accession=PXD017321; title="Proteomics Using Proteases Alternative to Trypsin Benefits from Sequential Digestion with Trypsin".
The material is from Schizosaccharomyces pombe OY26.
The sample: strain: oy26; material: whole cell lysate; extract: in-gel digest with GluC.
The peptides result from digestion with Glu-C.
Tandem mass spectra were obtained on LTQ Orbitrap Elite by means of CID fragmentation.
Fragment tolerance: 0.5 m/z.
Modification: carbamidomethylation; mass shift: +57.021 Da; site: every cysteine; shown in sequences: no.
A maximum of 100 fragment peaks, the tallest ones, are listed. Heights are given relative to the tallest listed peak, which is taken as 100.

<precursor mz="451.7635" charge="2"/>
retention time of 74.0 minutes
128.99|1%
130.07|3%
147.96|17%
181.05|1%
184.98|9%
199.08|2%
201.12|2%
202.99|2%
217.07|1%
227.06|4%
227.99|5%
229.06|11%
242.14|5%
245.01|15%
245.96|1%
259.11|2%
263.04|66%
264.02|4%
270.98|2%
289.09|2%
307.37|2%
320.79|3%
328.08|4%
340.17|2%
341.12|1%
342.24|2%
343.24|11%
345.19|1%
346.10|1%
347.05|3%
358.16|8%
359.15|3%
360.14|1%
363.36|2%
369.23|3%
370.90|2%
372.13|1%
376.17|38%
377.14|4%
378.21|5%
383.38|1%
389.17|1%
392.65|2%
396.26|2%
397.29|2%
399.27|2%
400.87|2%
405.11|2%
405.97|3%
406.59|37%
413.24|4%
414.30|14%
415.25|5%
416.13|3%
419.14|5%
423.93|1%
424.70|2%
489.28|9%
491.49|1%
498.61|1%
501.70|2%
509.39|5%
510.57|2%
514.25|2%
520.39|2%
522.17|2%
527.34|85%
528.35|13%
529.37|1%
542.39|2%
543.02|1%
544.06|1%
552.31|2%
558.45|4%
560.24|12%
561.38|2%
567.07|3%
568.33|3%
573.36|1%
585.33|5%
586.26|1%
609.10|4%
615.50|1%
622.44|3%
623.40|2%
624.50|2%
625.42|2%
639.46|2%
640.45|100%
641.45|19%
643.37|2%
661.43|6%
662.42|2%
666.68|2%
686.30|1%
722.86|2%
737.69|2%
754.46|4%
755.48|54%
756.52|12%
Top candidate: KLTALLDE
Confidence in the match: very high
Lower-ranked matches: n/a
PTMs: none
Chemical formula: C40H71N9O14
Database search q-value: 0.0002
Source protein: Adenylate kinase (adk1, P33075)
Protein positions: 99-106
Species: Schizosaccharomyces pombe
Observed mass: 901.512 Da
Residues the ladder does not order: K1-L2
Assigned peaks: [(130.07, "y1-18"), (147.96, "y1"), (242.14, "b2"), (245.01, "y2-18"), (263.04, "y2"), (343.24, "b3"), (358.16, "y3-18"), (376.17, "y3"), (377.14, "y3 M+1"), (396.26, "b4-18"), (414.30, "b4"), (415.25, "b4 M+1"), (489.28, "y4"), (509.39, "b5-18"), (510.57, "b5-18 M+1"), (527.34, "b5"), (528.35, "b5 M+1"), (560.24, "y5"), (561.38, "y5 M+1"), (622.44, "b6-18"), (640.45, "b6"), (641.45, "b6 M+1"), (661.43, "y6"), (662.42, "y6 M+1"), (755.48, "b7"), (756.52, "b7 M+1")]